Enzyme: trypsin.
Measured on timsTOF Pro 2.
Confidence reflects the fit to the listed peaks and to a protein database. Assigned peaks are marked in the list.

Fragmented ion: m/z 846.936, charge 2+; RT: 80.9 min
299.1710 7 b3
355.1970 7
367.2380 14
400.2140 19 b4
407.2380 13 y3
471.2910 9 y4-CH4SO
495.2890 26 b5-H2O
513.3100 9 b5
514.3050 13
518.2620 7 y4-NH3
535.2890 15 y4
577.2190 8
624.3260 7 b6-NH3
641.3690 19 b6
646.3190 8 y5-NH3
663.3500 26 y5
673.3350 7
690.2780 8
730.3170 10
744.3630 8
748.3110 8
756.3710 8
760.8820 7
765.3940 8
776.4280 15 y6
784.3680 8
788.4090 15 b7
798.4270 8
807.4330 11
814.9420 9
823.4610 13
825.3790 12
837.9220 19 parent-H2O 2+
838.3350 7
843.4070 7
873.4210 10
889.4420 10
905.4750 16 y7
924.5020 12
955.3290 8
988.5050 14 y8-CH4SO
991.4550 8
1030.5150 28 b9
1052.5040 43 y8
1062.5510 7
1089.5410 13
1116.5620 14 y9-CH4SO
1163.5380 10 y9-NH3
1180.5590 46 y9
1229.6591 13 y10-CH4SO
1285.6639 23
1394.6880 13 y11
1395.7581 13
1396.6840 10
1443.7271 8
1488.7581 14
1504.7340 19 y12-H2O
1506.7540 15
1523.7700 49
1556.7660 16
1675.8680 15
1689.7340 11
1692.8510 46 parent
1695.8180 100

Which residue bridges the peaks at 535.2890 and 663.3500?
The gap equals 128.0610 and corresponds to glutamine (Q), which has a residue mass of 128.0586.

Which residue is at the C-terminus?
It is lysine (K).

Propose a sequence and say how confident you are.
1. AVQTLQM(ox)ELQQIM(ox)K, 99%

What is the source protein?
Glutamine--fructose-6-phosphate aminotransferase [isomerizing] 1 (GFPT1, Q06210), residues 323 to 336.

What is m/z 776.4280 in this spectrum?
That peak, m/z 776.4280, is y6: the last 6 residues (LQQIMK), charge 1+.

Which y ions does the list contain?
y3, y4, y5, y6, y7, y8, y9 and y11.

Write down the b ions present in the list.
b3, b4, b5, b6, b7 and b9.